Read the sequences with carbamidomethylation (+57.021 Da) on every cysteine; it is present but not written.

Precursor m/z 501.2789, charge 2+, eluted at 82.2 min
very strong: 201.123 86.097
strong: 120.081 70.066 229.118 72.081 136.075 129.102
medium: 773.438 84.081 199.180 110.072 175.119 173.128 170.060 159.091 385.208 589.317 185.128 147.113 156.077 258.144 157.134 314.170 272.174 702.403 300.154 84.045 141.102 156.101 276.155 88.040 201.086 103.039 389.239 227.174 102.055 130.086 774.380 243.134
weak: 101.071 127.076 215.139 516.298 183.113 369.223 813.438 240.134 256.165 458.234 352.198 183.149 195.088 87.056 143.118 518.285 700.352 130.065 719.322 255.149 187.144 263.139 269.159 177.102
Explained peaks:
147.113: y1
276.155: y2
389.239: y3
518.285: y4
589.317: y5
702.403: y6
773.438: y7
229.118: b2
300.154: b3
129.102: y1-H2O
130.086: y1-NH3
258.144: y2-H2O
88.040: a1
201.123: a2
157.134: int(IA-CO)
185.128: int(IA)
201.086: int(AE)
215.139: int(EI-CO)
243.134: int(EI)
256.165: int(ALA)
314.170: int(LAE)
385.208: int(ALAE)
84.045: immonium E-H2O
84.081: immonium K-NH3
86.097: immonium L/I
102.055: immonium E
Peptide call: DIALAEIEK
Confidence: secure, 99%
Molecular formula: C44H76N10O16
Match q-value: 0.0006
Order not shown by the fragments: D1-I2

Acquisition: Material from Glycine max was analysed. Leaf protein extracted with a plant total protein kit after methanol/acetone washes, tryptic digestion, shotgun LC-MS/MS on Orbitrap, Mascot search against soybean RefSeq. The sample: material: leaf; setting: growth chamber, vermiculite; time: 28 days after planting. The proteins were cleaved with trypsin. The peptides were measured on Q Exactive HF.